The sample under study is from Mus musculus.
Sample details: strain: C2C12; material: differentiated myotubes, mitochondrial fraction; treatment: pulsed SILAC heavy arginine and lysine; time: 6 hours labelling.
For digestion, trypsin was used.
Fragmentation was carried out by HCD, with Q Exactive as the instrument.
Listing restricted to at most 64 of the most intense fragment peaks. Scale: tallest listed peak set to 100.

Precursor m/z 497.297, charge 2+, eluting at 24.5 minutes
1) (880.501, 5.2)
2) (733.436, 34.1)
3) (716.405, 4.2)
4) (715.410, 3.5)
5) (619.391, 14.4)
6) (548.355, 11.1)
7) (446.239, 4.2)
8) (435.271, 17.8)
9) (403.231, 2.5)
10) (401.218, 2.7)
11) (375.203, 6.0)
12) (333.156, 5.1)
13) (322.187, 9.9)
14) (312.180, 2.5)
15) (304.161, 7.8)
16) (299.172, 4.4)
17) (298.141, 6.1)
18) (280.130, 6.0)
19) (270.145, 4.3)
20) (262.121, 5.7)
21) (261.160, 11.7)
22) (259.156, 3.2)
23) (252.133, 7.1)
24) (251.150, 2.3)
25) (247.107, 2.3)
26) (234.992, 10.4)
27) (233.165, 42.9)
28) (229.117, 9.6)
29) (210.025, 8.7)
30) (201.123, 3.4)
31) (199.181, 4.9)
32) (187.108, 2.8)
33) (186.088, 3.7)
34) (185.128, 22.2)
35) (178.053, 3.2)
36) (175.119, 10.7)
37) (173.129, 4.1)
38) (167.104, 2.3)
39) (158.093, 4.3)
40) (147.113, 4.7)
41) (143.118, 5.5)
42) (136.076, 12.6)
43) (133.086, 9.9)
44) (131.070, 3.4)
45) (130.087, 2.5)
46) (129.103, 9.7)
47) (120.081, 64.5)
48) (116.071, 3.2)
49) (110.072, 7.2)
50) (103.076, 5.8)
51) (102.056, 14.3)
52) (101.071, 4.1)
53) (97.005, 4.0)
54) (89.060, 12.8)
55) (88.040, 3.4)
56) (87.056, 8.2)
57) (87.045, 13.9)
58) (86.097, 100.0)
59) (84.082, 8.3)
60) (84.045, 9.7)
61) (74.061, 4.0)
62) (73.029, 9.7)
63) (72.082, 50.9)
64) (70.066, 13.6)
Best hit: LFNAIIHR[Label:13C(6)15N(4)]
Assignment confidence: secure, 99%
Elemental formula: C40[13C]6H74N10[15N]4O10
Calculated monoisotopic mass: 992.5795 Da
Intensity explained: 55%
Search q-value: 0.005
Organism: Mus musculus
Observed mass: 992.579 Da
Assigned peaks: 86.097 imm. L/I, 87.056 imm. N, 110.072 imm. H, 120.081 imm. F, 158.093 int NA-CO, 185.128 y1+, 186.088 int NA, 233.165 a2+, 251.150 int IH, 261.160 b2+, 262.121 int FN, 299.172 int NAI, 322.187 y2+, 333.156 int FNA, 375.203 b3+, 435.271 y3+, 446.239 b4+, 548.355 y4+, 619.391 y5+, 716.405 y6-NH3+, 733.436 y6+, 880.501 y7+